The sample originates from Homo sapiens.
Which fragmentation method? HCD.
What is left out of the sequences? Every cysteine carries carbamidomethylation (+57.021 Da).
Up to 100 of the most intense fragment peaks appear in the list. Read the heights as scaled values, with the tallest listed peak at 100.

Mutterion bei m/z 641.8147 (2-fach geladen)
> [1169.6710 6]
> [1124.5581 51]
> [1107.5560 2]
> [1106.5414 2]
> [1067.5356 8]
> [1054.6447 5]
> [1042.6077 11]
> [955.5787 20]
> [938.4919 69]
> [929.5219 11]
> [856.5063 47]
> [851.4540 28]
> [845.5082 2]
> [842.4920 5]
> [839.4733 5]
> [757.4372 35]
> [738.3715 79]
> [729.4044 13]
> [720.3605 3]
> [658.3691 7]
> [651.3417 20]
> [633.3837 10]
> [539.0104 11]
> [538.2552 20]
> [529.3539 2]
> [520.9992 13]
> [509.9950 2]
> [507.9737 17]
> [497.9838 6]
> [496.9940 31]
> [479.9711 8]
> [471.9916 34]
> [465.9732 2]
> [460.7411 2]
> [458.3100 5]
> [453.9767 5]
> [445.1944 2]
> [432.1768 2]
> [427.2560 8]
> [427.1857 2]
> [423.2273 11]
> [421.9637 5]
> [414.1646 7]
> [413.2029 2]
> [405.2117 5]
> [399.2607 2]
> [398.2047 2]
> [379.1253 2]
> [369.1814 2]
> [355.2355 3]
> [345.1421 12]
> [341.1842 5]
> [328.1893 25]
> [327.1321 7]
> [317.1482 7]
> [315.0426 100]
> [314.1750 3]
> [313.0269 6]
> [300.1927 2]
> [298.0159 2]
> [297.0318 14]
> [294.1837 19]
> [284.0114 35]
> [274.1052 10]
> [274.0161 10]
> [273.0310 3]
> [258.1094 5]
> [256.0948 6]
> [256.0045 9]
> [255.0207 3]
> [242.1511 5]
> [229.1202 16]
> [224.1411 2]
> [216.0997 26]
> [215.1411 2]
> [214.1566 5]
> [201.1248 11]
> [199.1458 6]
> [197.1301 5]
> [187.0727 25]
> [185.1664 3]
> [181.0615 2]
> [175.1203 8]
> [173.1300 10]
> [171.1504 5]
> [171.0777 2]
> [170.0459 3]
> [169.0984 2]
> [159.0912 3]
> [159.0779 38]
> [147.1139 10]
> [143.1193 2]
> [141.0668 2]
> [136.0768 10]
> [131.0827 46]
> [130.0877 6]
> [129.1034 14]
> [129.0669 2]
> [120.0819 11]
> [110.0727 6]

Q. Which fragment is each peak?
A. 147.11 -> y1 +K, 294.18 -> y2 +F, 423.23 -> y3 +E, 538.26 -> y4 +D, 651.34 -> y5 +L, 738.37 -> y6 +S, 851.45 -> y7 +I, 938.49 -> y8 +S, 1067.54 -> y9 +E, 1124.56 -> y10 +G, 159.08 -> b2 +SA, 216.10 -> b3 +G, 345.14 -> b4 +E, 432.18 -> b5 +S, 129.10 -> y1-H2O, 130.09 -> y1-NH3, 720.36 -> y6-H2O, 460.74 -> y8-H2O++, 1106.54 -> y10-H2O, 141.07 -> b2-H2O, 327.13 -> b4-H2O, 414.16 -> b5-H2O, 131.08 -> a2, 317.15 -> a4, 256.09 -> int(GES-H2O), 258.11 -> int(AGE), 274.11 -> int(GES), 445.19 -> int(SLDE), 120.08 -> Imm-F

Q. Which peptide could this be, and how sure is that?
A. SAGESISLDEFK 99%

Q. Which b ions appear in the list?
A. b2, b3, b4 and b5.